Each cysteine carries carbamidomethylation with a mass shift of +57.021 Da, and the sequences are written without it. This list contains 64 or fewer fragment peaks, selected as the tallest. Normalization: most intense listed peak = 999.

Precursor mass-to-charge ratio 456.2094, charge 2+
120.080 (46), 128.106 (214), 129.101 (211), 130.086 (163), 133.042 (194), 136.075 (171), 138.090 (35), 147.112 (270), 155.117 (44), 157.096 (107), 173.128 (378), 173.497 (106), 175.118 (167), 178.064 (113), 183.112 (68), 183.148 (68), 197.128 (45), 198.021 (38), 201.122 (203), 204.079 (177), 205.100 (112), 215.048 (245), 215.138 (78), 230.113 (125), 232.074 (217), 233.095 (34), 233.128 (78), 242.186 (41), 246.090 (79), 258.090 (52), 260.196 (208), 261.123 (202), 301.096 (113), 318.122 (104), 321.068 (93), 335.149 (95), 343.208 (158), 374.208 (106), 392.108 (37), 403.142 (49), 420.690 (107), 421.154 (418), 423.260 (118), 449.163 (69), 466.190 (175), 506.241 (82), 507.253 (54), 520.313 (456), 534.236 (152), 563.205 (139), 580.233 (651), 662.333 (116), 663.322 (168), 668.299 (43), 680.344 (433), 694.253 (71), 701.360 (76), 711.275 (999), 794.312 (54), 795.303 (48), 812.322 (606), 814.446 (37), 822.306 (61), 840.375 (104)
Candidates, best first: {"ACCPYLK": 0.99}
Modifications: only the fixed ones; Molecular formula: C39H62N10O11S2; Monoisotopic mass: 910.4041 Da; Mass error: +0.2 ppm; Backbone bonds with an ion: 6 of 6; Organism: Mus musculus; Observed mass: 910.404 Da; Cleavage: one end was not made by the enzyme; Order taken from the database: none
Matched peaks:
ion	m/z
y1-H2O	129.10
y1-NH3	130.09
imm(C(cam))	133.04
imm(Y)	136.08
y1	147.11
a2	204.08
b2	232.07
y2-H2O	242.19
y2	260.20
internal PYL	374.21
b3	392.11
y6^2	420.69
internal CPY	421.15
y3	423.26
y4	520.31
internal CPYL	534.24
y5-NH3	663.32
y5	680.34
y6	840.38

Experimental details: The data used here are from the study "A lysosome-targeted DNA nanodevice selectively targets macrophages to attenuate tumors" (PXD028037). Derived from Mus musculus. Protein digestion was performed with trypsin. These are HCD spectra acquired on Orbitrap Fusion Lumos.